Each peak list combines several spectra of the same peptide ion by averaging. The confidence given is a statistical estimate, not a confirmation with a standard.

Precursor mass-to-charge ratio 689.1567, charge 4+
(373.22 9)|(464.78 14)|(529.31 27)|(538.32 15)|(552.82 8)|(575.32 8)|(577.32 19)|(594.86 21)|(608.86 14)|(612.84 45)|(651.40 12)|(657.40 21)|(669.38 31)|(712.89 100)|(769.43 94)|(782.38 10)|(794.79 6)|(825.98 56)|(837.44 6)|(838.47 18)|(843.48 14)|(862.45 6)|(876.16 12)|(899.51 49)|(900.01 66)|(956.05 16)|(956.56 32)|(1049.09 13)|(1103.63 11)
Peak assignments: 577.32 [y9++], 612.84 [y10++ +A], 669.38 [y11++ +L], 712.89 [y12++ +S], 769.43 [y13++ +L], 825.98 [y14++ +L], 899.51 [y15++ +F], 956.05 [y16++ +I], 1049.09 [y17++ +W], 373.22 [b3 +KLM], 529.31 [b5 +GV], 657.40 [b6 +K], 843.48 [b7 +W], 956.56 [b8 +I], 1103.63 [b9 +F], 608.86 [b10++ +L], 782.38 [y6-NH3], 575.32 [int KWIF], 900.01 [y15++ isotope]
Likeliest peptide: KLMGVKWIFLLSLALLQAAYYRR (99%)
PTMs: none
Chemical formula: C133H213N33O28S
Monoisotopic mass: 2752.5979 Da
Backbone bonds with an ion: 11 of 22
Residues the ladder does not order: K1-M3, G4-V5, L15-R23

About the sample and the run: The biological source of the sample is Zea mays. Fragmentation method: CID.